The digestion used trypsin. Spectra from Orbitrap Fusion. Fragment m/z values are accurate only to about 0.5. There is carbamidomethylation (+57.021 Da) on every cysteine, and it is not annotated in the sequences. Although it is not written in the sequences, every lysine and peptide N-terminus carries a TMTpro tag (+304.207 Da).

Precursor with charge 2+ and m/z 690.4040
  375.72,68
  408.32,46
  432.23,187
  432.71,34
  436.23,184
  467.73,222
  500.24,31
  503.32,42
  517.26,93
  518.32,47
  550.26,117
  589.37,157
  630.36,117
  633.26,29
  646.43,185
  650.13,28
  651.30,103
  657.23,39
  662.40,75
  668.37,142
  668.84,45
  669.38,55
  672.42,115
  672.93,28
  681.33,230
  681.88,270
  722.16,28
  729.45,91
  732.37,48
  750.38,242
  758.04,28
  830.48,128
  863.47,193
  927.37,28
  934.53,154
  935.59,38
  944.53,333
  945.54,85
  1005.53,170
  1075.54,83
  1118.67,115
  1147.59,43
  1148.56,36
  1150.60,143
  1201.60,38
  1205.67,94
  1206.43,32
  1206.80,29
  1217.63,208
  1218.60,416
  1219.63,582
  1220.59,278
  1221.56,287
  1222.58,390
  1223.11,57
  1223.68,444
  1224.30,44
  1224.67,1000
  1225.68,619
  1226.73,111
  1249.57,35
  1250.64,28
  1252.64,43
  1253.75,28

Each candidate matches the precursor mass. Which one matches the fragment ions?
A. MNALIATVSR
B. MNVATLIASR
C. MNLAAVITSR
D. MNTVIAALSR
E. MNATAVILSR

D, i.e. MNTVIAALSR. Count of matched b and y ions: 7 for A, 7 for B, 7 for C, 15 for D and 9 for E.

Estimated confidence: 0.99
What each peak is: y5 = 517.26, y6 = 630.36, y7 = 729.45, y8 = 830.48, y9 = 944.53, b1 = 436.23, b2 = 550.26, b3 = 651.30, b4 = 750.38, b5 = 863.47, b6 = 934.53, b7 = 1005.53, b8 = 1118.67, b9 = 1205.67, y5-NH3 = 500.24, b3-H2O = 633.26, b4-H2O = 732.37, a1 = 408.32, precursor-H2O 2+ = 681.33, b6 isotope = 935.59, y9 isotope = 945.54